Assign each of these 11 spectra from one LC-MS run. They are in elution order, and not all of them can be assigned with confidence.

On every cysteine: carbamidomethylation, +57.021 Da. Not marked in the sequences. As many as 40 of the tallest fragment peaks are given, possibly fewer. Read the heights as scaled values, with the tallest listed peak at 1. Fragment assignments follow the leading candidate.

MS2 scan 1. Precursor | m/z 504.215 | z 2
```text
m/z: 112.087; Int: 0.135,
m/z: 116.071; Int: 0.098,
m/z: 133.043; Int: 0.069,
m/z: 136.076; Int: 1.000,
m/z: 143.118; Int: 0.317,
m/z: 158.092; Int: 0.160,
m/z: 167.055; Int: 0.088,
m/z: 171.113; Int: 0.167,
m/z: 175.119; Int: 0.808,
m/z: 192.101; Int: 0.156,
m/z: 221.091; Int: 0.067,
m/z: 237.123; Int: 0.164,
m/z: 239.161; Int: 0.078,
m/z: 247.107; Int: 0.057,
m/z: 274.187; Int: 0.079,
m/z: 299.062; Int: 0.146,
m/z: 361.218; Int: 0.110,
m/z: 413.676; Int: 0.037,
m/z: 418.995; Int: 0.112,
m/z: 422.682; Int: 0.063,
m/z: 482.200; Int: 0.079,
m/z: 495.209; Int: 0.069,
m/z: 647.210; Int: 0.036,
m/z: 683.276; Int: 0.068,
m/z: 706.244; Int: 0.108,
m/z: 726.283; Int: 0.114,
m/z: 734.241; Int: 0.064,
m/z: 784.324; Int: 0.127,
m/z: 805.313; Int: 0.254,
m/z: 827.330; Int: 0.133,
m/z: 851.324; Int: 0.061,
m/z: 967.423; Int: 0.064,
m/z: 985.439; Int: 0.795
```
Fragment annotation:
| m/z | ion |
|---|---|
| 136.08 | Imm-Y |
| 175.12 | y1 |
| 237.12 | a2 |
| 158.09 | y1-NH3 |
| 112.09 | Imm-R-NH3 |
| 827.33 | y7-NH3 |
| 726.28 | y6-NH3 |
| 361.22 | y3 |
| 706.24 | a6 |
| 274.19 | y2 |
| 133.04 | Imm-C(cam) |
| 495.21 | precursor-H2O^2+ |
| 734.24 | b6 |
| 422.68 | y7^2+ |
| 247.11 | b2-H2O |
| 413.68 | y7-H2O^2+ |
| 647.21 | b5 |
Possible sequences:
  YTACESVR with a sodium ion in place of a proton (+21.982 Da) (unlocalised) 0.90

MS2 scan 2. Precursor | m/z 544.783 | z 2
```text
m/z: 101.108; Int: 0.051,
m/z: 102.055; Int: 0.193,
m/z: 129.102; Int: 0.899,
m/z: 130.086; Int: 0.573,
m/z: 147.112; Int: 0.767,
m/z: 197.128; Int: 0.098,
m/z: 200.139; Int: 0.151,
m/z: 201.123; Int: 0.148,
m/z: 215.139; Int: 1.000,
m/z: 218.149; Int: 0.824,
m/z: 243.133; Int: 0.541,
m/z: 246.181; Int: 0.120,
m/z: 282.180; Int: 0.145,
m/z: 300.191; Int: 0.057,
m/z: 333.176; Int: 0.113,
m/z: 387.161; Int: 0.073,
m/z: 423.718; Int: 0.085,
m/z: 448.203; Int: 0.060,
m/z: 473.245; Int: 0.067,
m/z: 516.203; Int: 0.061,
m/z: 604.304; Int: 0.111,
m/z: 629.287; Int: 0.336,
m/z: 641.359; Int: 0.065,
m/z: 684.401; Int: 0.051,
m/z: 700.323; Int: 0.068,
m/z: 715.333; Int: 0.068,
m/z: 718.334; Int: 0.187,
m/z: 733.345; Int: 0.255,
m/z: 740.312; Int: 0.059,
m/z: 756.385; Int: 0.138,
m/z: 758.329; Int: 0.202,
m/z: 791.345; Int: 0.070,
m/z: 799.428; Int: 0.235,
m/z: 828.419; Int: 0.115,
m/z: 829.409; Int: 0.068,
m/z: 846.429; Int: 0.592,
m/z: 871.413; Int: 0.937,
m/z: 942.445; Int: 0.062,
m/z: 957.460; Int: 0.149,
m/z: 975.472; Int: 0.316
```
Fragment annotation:
| m/z | ion |
|---|---|
| 215.14 | a2 |
| 846.43 | y7 |
| 243.13 | b2 |
| 975.47 | y8 |
| 102.06 | Imm-E |
| 957.46 | y8-H2O |
| 828.42 | y7-H2O |
| 604.30 | y5 |
| 423.72 | y7^2+ |
| 829.41 | y7-NH3 |
| 101.11 | Imm-K |
Possible sequences:
  IEELGDEKR 0.55

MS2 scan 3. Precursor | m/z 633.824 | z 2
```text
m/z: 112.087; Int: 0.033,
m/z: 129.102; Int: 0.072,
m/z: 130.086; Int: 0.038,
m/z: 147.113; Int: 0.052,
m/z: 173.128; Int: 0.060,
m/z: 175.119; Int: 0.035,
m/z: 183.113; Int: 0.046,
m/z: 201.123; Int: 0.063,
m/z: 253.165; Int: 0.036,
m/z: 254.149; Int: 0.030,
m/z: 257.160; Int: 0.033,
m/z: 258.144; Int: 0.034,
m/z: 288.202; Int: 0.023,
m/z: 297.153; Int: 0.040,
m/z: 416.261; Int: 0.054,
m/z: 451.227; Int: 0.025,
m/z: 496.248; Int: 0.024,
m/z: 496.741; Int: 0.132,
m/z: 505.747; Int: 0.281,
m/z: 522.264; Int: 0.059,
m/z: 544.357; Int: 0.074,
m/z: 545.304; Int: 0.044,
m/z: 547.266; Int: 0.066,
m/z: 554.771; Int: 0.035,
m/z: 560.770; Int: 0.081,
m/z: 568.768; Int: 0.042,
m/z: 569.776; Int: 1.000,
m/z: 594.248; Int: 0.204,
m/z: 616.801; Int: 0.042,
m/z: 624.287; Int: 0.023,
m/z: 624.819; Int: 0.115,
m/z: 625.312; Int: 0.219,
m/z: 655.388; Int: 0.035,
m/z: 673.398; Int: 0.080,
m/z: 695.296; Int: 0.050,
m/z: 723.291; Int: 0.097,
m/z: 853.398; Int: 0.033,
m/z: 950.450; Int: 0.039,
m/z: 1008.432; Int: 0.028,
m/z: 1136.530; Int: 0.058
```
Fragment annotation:
| m/z | ion |
|---|---|
| 625.31 | precursor-NH3^2+ |
| 594.25 | b6 |
| 496.74 | b9^2+ |
| 624.82 | precursor-H2O^2+ |
| 723.29 | b7 |
| 560.77 | b10^2+ |
| 673.40 | y5 |
| 544.36 | y4 |
| 129.10 | y1-H2O |
| 201.12 | b2 |
| 173.13 | a2 |
| 1136.53 | y10-NH3 |
| 147.11 | y1 |
| 695.30 | a7 |
| 183.11 | b2-H2O |
| 568.77 | y10-NH3^2+ |
| 130.09 | y1-NH3 |
| 655.39 | y5-H2O |
| 258.14 | y2-NH3 |
| 112.09 | Imm-R-NH3 |
| 257.16 | y2-H2O |
| 254.15 | b3-H2O |
Possible sequences:
  ISANADELRQK with a sodium ion in place of a proton (+21.982 Da); the site is not settled 0.90

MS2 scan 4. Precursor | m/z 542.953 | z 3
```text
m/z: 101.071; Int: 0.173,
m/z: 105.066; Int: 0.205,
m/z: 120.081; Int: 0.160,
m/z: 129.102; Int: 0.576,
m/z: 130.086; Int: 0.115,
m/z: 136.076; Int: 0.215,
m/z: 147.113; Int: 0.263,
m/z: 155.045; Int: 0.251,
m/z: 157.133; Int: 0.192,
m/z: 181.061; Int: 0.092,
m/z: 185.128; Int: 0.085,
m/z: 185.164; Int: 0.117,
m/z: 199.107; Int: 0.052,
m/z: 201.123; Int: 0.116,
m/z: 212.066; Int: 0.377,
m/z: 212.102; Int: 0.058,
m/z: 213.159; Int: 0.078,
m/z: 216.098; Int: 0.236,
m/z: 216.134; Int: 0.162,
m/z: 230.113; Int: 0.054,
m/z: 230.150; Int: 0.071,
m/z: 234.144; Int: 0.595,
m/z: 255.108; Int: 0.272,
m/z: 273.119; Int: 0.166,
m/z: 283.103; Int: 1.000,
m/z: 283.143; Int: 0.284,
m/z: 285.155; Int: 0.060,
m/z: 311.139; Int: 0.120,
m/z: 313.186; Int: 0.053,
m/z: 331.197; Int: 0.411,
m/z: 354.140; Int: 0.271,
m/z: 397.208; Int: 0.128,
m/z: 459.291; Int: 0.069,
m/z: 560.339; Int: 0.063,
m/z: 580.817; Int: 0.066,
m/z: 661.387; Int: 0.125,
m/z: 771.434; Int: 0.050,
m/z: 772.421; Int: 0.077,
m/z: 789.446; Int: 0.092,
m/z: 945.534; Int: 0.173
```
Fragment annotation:
| m/z | ion |
|---|---|
| 283.10 | b4 |
| 234.14 | y2 |
| 129.10 | y1-H2O |
| 331.20 | y3 |
| 212.07 | b3 |
| 255.11 | a4 |
| 354.14 | b5 |
| 147.11 | y1 |
| 155.05 | b2 |
| 216.10 | internal SQ |
| 157.13 | internal AI-CO |
| 945.53 | y9 |
| 101.07 | Imm-Q |
| 273.12 | internal SQG |
| 216.13 | y2-H2O |
| 661.39 | y6 |
| 201.12 | internal IS |
| 130.09 | y1-NH3 |
| 789.45 | y7 |
| 185.13 | internal AI |
| 772.42 | y7-NH3 |
| 230.15 | y4^2+ |
| 459.29 | y4 |
| 580.82 | y11^2+ |
| 560.34 | y5 |
| 285.16 | internal QGV |
| 212.10 | internal QT-H2O |
| 230.11 | internal QT |
| 313.19 | y3-H2O |
| 771.43 | y7-H2O |
Possible sequences:
  GN[-17.0265]GAAISQGVQTTKPSK 0.70

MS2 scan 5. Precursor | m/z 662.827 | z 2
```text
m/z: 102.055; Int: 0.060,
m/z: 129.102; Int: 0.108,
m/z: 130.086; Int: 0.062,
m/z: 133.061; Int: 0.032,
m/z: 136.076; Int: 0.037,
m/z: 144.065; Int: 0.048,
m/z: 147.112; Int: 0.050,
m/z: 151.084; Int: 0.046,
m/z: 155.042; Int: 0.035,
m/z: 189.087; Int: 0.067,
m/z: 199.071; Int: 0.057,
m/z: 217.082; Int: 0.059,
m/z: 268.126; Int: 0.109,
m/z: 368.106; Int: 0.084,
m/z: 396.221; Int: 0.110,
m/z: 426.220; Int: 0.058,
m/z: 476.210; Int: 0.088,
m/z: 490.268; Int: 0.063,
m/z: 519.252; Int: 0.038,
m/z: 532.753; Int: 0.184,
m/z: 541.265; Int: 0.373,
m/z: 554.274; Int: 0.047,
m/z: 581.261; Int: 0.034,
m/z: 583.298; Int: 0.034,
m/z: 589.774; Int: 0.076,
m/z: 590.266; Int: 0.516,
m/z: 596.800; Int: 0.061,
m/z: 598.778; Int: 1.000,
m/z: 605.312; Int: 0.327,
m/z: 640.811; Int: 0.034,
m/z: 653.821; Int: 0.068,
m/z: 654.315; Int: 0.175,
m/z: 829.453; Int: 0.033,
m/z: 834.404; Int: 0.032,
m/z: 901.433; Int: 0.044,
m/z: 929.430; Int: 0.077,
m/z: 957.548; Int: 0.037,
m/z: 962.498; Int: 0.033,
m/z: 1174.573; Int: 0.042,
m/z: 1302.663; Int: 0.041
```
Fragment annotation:
| m/z | ion |
|---|---|
| 605.31 | y10^2+ |
| 532.75 | b9^2+ |
| 654.32 | precursor-NH3^2+ |
| 129.10 | y1-H2O |
| 476.21 | b8^2+ |
| 589.77 | b10^2+ |
| 653.82 | precursor-H2O^2+ |
| 189.09 | a2 |
| 490.27 | y8^2+ |
| 130.09 | y1-NH3 |
| 596.80 | y10-NH3^2+ |
| 102.06 | Imm-E |
| 217.08 | b2 |
| 199.07 | b2-H2O |
| 147.11 | y1 |
| 581.26 | b10-NH3^2+ |
| 962.50 | y8-NH3 |
Possible sequences:
  DTEGLRQELNK and a sodium ion in place of a proton (+21.982 Da), position not fixed by the fragments 0.90

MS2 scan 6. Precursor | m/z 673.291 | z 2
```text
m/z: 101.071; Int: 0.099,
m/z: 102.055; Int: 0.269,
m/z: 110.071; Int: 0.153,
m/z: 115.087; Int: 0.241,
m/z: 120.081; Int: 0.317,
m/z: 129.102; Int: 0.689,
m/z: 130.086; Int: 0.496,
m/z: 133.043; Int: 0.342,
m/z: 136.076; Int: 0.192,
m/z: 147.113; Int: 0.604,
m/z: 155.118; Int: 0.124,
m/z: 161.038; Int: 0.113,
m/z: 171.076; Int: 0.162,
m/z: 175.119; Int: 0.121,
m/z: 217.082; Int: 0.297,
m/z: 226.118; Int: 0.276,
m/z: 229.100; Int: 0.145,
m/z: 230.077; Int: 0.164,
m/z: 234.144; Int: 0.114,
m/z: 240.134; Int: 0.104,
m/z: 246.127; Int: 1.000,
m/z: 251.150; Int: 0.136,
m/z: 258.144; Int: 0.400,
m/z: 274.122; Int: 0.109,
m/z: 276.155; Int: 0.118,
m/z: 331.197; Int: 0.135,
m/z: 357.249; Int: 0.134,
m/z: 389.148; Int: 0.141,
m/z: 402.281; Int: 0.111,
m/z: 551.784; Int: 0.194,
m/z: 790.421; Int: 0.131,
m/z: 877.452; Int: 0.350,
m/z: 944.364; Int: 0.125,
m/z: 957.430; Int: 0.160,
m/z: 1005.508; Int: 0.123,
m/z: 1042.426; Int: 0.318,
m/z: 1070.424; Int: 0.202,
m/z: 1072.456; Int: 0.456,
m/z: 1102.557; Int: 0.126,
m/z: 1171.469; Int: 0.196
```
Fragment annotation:
| m/z | ion |
|---|---|
| 246.13 | a2 |
| 129.10 | y1-H2O |
| 147.11 | y1 |
| 130.09 | y1-NH3 |
| 1072.46 | y9 |
| 258.14 | y2-H2O |
| 133.04 | a1 |
| 1042.43 | a9 |
| 102.06 | Imm-E |
| 1070.42 | b9 |
| 957.43 | y8 |
| 389.15 | b3 |
| 276.16 | y2 |
| 274.12 | b2 |
Possible sequences:
  CLDACVISEEK plus a sodium ion in place of a proton (+21.982 Da), site not determined 0.40

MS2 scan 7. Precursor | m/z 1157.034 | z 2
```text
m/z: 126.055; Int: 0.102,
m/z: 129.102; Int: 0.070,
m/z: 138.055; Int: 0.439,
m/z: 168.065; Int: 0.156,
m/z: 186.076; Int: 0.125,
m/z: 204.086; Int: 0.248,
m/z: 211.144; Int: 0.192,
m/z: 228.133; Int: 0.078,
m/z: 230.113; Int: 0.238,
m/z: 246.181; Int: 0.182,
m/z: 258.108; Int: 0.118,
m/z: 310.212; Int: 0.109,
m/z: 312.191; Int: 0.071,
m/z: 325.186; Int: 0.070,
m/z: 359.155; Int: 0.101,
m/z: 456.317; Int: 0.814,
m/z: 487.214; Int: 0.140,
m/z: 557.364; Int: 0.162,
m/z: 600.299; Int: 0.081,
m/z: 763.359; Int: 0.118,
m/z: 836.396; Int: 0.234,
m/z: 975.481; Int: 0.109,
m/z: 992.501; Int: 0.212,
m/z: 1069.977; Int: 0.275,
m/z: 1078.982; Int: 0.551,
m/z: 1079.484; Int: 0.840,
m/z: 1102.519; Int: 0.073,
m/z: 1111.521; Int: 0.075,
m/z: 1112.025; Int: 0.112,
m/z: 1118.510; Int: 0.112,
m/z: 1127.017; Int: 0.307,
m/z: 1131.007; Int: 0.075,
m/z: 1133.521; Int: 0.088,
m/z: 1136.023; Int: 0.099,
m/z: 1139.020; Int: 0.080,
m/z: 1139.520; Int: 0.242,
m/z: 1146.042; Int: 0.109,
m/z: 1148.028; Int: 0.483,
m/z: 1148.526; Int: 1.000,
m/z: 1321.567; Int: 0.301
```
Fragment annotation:
| m/z | ion |
|---|---|
| 1148.53 | precursor-NH3^2+ |
| 1148.03 | precursor-H2O^2+ |
| 1321.57 | b12 |
| 1069.98 | b19^2+ |
| 836.40 | y7 |
| 992.50 | y8 |
| 763.36 | b7 |
| 975.48 | y8-NH3 |
| 228.13 | b2 |
Possible sequences:
  NLSPSLESCVPDRGQQYQGR with a sodium ion in place of a proton (+21.982 Da) (unlocalised) 0.40

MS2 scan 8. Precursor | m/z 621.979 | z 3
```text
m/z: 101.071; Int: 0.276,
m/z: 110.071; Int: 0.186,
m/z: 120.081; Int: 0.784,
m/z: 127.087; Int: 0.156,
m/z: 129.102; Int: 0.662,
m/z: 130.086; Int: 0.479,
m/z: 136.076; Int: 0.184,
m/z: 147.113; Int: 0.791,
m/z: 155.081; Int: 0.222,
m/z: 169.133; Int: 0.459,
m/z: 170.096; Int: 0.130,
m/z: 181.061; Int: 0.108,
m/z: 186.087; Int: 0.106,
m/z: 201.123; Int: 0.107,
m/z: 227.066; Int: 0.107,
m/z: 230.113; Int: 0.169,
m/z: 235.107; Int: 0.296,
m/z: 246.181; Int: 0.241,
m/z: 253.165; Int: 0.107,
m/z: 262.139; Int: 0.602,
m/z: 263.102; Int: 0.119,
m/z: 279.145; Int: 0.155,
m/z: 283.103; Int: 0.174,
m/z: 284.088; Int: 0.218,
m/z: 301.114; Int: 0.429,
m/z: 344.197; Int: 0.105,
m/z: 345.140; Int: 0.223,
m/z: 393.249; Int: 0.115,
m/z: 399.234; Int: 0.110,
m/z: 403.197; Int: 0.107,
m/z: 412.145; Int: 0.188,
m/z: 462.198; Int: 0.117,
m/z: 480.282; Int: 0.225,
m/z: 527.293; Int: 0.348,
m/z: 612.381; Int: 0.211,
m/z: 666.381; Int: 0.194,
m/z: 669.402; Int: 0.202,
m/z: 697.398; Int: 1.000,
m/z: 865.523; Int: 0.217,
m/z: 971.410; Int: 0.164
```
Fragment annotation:
| m/z | ion |
|---|---|
| 697.40 | b6 |
| 147.11 | y1 |
| 120.08 | Imm-F |
| 129.10 | y1-H2O |
| 262.14 | y2 |
| 130.09 | y1-NH3 |
| 527.29 | b4 |
| 235.11 | internal DF-CO |
| 101.07 | Imm-Q |
| 345.14 | internal TQD |
| 155.08 | internal GP |
| 669.40 | a6 |
| 230.11 | internal TQ |
| 971.41 | y7 |
| 127.09 | b2-NH3^2+ |
| 263.10 | internal DF |
| 462.20 | y3-H2O |
| 399.23 | b3 |
| 253.17 | b2-NH3 |
| 201.12 | internal VT |
Possible sequences:
  LREQLGPVTQDFW[+31.9898]DK 0.40

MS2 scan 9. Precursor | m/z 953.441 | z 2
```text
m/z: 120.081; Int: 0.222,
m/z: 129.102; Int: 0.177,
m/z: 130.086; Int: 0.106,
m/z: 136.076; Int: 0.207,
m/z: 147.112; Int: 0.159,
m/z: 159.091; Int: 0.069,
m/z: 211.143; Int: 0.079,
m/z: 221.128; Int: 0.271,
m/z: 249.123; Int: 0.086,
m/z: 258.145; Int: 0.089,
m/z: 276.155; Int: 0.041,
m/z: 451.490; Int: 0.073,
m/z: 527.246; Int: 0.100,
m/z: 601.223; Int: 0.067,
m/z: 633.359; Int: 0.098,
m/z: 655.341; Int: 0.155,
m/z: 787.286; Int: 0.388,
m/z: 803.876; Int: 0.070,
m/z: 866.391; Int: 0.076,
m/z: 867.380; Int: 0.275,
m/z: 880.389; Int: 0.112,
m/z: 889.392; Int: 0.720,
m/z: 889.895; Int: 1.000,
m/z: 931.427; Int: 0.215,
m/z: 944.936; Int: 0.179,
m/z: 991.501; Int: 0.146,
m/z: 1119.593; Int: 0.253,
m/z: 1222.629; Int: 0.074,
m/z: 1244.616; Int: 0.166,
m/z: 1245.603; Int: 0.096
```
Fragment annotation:
| m/z | ion |
|---|---|
| 787.29 | b8 |
| 221.13 | a2 |
| 1119.59 | y9 |
| 120.08 | Imm-F |
| 944.94 | precursor-NH3^2+ |
| 129.10 | y1-H2O |
| 147.11 | y1 |
| 880.39 | b16^2+ |
| 130.09 | y1-NH3 |
| 633.36 | y5 |
| 258.15 | y2-H2O |
| 249.12 | b2 |
| 601.22 | b6 |
| 276.16 | y2 |
Possible sequences:
  TFGSGEADCGLRPLFEK with a sodium ion in place of a proton (+21.982 Da) (unlocalised) 0.40

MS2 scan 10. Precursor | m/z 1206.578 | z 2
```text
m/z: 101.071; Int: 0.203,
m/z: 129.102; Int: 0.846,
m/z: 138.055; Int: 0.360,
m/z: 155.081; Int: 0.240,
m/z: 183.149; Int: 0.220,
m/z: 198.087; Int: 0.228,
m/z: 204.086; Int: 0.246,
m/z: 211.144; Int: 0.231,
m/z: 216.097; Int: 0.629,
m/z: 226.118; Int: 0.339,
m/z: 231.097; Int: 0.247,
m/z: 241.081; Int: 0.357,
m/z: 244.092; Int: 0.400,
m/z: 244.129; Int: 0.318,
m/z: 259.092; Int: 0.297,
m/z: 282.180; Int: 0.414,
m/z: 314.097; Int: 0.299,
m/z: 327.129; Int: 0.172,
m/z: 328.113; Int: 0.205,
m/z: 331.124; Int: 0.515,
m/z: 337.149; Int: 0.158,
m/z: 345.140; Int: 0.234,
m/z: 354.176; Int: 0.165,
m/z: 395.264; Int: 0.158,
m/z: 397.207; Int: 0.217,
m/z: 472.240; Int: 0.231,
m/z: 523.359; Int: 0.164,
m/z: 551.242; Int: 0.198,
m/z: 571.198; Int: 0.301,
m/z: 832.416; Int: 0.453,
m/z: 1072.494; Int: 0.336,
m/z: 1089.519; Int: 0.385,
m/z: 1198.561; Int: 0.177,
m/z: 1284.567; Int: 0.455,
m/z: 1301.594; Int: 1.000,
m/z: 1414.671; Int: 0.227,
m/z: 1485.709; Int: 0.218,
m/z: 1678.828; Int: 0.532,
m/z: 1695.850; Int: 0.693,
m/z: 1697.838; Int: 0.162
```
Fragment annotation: no assignments
Possible sequences: unknown

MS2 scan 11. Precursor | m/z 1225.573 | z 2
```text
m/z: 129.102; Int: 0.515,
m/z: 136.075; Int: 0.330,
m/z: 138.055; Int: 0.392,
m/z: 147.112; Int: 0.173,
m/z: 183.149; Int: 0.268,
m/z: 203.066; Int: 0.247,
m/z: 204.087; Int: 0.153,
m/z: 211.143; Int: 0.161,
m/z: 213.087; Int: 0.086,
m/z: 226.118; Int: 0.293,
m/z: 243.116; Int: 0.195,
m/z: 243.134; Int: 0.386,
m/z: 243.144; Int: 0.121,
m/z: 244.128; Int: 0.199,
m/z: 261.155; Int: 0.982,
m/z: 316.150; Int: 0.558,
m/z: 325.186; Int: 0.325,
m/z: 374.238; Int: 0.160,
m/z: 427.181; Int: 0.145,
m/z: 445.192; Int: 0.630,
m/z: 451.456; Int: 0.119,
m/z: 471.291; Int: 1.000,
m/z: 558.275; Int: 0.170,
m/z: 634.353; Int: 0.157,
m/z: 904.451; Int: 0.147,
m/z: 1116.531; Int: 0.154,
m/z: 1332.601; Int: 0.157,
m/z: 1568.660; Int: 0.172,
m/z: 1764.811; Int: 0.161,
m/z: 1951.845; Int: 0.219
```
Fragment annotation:
| m/z | ion |
|---|---|
| 471.29 | y4 |
| 261.16 | y2 |
| 445.19 | b4 |
| 316.15 | b3 |
| 129.10 | y1-H2O |
| 243.13 | internal IE |
| 136.08 | Imm-Y |
| 325.19 | internal PLN |
| 183.15 | internal PL-CO |
| 203.07 | b2 |
| 244.13 | y2-NH3 |
| 147.11 | y1 |
| 1568.66 | b14 |
| 558.28 | b5 |
| 211.14 | internal PL |
| 374.24 | y3 |
| 634.35 | y5 |
| 1332.60 | y11 |
| 1116.53 | y9 |
| 427.18 | b4-H2O |
| 243.14 | y2-H2O |
Possible sequences:
  SDIEIENGFISEPDFTYPLNK plus a sodium ion in place of a proton (+21.982 Da), site not determined 0.90

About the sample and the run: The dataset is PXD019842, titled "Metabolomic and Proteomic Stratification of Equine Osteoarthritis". Source species: Equus caballus. The sample: material: synovial fluid; extract: ProteoMiner depleted. Digestion was done with trypsin. For these measurements the instrument was Q Exactive.